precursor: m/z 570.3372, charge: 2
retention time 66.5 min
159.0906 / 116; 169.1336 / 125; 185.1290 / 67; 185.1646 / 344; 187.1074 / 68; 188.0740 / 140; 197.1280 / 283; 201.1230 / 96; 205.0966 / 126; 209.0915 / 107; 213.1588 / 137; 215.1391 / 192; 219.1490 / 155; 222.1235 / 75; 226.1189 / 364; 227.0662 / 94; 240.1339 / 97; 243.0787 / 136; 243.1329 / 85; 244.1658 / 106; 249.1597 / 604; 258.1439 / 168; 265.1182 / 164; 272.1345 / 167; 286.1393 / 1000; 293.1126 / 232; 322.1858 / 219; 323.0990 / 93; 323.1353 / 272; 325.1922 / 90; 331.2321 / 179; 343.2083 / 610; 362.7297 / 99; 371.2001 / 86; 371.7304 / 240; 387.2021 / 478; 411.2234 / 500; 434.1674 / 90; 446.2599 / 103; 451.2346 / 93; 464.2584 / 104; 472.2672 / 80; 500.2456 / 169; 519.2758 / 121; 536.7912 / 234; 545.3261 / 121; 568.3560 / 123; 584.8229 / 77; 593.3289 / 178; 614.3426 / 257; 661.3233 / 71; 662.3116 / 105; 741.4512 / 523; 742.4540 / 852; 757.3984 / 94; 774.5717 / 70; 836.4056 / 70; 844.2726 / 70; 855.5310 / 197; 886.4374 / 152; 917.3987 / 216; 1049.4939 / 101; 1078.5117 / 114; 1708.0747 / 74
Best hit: GEVLPVVDIAK
Estimated confidence: confident
Mods: none | Formula: C52H90N12O16 | Protein's organism: Priestia megaterium | Neutral mass: 1138.660 Da | Order not fixed by the main ion series: G1-V3, P5-V6, I9-K11
Annotated peaks:
* 201.1230 = y2-NH3
* 258.1439 = a3
* 286.1393 = b3
* 331.2321 = y3
* 446.2599 = y4
* 545.3261 = y5
* 741.4512 = y7

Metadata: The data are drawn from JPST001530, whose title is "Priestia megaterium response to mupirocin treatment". Organism(s): Priestia megaterium NBRC 15308 = ATCC 14581. Recorded for this sample: strain: NBRC 15308 (ATCC 14581). The digestion used trypsin. The instrument was Q Exactive.